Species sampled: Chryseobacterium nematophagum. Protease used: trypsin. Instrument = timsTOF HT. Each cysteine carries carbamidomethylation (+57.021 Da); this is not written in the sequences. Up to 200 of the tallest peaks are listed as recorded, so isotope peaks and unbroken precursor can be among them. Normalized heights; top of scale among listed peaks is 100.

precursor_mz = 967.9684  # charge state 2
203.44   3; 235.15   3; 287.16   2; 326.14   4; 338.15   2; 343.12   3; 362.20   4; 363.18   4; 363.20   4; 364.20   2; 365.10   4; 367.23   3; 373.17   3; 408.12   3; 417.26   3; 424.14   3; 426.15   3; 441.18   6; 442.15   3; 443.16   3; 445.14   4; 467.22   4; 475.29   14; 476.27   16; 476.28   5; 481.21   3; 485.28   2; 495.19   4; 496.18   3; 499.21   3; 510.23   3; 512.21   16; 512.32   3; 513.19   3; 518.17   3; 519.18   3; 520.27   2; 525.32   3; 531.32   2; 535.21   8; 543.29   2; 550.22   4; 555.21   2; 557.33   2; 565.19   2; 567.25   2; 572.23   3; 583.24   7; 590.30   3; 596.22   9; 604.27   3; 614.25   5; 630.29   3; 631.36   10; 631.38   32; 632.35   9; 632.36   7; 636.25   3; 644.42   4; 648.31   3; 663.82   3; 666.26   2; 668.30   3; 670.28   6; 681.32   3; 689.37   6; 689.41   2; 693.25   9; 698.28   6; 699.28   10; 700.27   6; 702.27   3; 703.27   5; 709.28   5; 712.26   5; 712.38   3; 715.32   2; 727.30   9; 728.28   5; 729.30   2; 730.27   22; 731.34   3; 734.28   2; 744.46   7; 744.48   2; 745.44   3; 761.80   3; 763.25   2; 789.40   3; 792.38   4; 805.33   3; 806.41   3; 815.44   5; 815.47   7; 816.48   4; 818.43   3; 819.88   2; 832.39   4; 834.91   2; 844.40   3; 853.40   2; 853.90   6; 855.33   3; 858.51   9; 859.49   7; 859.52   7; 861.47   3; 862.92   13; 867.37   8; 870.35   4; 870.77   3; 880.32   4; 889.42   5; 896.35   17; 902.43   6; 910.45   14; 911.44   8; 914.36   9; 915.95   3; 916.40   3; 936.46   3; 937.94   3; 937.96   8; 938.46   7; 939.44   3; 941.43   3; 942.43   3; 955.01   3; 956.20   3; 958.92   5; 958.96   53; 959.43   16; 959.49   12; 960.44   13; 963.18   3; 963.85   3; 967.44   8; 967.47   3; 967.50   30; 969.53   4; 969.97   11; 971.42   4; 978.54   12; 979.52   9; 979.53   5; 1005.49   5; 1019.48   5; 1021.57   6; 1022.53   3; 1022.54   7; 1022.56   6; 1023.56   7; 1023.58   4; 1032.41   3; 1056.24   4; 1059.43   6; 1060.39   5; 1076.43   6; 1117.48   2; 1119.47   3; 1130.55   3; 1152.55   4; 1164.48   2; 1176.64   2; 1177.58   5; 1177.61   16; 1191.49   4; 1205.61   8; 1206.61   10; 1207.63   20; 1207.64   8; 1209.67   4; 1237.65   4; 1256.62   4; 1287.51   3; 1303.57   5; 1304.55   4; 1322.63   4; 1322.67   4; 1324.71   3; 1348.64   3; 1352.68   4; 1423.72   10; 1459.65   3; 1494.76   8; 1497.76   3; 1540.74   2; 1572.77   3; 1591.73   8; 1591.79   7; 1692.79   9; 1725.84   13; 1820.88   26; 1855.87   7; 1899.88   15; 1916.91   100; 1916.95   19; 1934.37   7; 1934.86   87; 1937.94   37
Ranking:
- NPNDATN(deam)WYNLGVLQSK: 95%
- NPNDATNWYN(deam)LGVLQSK: 5%
Modifications: deamidation on N7 | Elemental formula: C85H127N23O29 | Mass error: +2.7 ppm | Explained intensity: 21% | Backbone bonds with an ion: 12 of 16 | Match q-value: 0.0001 | Neutral mass: 1933.922 Da | Stretches of unproven order: P2-N3, G12-V13, Q15-K17
Matched peaks, taking the likeliest candidate: b3 = 326.14, y3 = 362.20, b4 = 441.18, y4 = 475.29, b5-NH3 = 495.19, PNDAT internal = 499.21, b5 = 512.21, y5-NH3 = 557.33, b6-NH3 = 596.22, y6 = 631.38, b7 = 728.28, y7 = 744.46, y15-H2O++ = 853.40, y15-NH3++ = 853.90, y8 = 858.51, y8 isotope = 859.52, b8-H2O = 896.35, y16-NH3++ = 902.43, b8 = 914.36, prec-H2O++ = 958.96, y9 = 1021.57, b9-NH3 = 1060.39, y10 = 1207.64, b11-NH3 = 1287.51, b11 = 1304.55, y11 = 1322.67, y12 = 1423.72, y13 = 1494.76, y14-H2O = 1591.79, y16 = 1820.88